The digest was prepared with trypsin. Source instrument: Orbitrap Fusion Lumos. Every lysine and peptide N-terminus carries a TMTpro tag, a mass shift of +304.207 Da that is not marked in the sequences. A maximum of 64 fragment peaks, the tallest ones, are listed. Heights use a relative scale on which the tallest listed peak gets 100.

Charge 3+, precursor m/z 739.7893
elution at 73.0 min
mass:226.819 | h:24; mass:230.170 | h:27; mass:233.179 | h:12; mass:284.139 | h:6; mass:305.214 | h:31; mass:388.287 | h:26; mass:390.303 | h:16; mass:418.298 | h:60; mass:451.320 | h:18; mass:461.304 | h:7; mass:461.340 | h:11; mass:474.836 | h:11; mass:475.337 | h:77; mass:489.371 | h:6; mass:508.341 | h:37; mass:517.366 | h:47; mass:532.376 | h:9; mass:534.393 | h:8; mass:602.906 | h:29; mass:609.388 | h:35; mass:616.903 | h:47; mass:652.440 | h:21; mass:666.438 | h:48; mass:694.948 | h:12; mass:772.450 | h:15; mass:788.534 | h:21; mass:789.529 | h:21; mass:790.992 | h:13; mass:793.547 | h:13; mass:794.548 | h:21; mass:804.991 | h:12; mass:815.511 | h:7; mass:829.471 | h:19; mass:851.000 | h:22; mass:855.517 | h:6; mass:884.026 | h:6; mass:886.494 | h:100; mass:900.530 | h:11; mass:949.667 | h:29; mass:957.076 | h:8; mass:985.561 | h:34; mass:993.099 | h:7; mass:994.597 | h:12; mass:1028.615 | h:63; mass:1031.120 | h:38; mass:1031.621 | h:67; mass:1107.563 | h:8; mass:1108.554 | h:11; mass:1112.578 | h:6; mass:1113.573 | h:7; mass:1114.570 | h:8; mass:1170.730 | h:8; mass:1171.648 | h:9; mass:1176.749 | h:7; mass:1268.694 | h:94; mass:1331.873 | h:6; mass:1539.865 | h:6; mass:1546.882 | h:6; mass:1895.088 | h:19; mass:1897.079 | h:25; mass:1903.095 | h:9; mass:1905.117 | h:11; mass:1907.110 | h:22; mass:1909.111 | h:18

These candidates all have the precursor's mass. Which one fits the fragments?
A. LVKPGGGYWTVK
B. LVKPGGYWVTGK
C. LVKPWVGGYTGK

Candidate C. b and y ions that find a matching peak: 11 for A, 14 for B and 22 for C.

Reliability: near certain, 99%
Ions assigned:
451.320: y1
508.341: y2
609.388: y3
772.450: y4
829.471: y5
886.494: y6
985.561: y7
1171.648: y8
1268.694: y9
851.000: y10^2
900.530: y11^2
418.298: b1
517.366: b2
949.667: b3
475.337: b3^2
616.903: b5^2
1331.873: b6
666.438: b6^2
694.948: b7^2
804.991: b9^2
855.517: b10^2
884.026: b11^2
390.303: a1
489.371: a2
284.139: PW internal
532.376: VK internal
815.511: VKPW internal
305.214: tag ion